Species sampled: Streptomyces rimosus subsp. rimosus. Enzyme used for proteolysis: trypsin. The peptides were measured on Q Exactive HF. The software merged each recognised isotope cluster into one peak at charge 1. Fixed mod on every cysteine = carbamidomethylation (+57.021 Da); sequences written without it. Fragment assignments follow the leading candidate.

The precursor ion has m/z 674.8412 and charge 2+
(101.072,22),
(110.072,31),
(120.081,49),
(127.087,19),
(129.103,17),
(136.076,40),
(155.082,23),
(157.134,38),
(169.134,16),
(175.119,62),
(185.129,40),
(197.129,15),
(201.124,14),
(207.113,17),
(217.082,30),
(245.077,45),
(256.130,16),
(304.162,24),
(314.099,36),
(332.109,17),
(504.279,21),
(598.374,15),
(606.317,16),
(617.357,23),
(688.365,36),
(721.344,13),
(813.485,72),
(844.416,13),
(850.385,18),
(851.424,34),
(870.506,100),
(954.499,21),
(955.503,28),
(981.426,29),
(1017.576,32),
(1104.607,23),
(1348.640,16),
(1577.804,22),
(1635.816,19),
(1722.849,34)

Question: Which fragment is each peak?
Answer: 175.119 is y1 +R, 304.162 is y2 +E, 504.279 is y4 +TV, 617.357 is y5 +L, 813.485 is y7 +PV, 870.506 is y8 +G, 1017.576 is y9 +F, 1104.607 is y10 +S, 245.077 is b2 +DE, 332.109 is b3 +S, 314.099 is b3-H2O, 217.082 is a2, 127.087 is int(GP-CO), 155.082 is int(GP), 169.134 is int(PV-CO), 197.129 is int(PV), 201.124 is int(TV), 120.081 is F immonium

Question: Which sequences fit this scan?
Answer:
- DESFGPVLTVER 0.99

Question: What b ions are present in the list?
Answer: b2 and b3.

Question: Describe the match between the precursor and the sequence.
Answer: Theoretical m/z = 674.8408, thus error = +0.6 ppm.

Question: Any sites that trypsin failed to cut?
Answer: Count: 0.